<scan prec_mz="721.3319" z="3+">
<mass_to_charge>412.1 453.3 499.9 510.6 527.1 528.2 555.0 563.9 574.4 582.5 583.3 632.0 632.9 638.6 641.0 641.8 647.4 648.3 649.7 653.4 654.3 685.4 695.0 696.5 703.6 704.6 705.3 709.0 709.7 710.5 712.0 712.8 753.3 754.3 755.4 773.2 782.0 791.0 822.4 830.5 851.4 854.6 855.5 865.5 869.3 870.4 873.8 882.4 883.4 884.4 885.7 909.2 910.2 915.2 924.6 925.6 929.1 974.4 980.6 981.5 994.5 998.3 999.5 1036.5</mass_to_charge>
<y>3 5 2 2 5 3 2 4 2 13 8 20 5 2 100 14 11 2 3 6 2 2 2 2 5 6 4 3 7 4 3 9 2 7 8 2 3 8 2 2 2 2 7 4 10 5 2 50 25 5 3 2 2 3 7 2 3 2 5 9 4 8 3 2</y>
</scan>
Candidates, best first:
  SNLTSHLEPGQEDTAEFMR, secure
Modifications: none
Molecular formula: C90H140N26O34S
Calculated mass: 2160.9746 Da
Precursor mass error: -0.3 ppm
Matched intensity: 68%
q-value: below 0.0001
Order not shown by the fragments: S1-L3, T4-L7, P9-G10
Assignments: {"y11++": 641.0, "b8": 882.4, "b8 iso1": 883.4, "y11-H2O++": 632.0, "y4": 582.5, "b12++": 647.4, "y7": 869.3, "b14++": 755.4, "b15++": 791.0, "y8": 998.3, "y16++": 924.6, "y6": 754.3, "b16++": 855.5, "y5": 653.4, "y3": 453.3, "y7 iso1": 870.4, "b18++": 994.5, "y9++": 563.9, "b17++": 929.1, "y8 iso1": 999.5, "b7": 753.3, "y7-H2O": 851.4, "y5 iso1": 654.3}

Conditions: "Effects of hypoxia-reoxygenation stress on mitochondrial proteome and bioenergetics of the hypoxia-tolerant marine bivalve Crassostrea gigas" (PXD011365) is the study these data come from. The material is from Magallana gigas. Protein digestion was performed with trypsin. Low-resolution MS/MS; allow 0.5 m/z on fragment masses.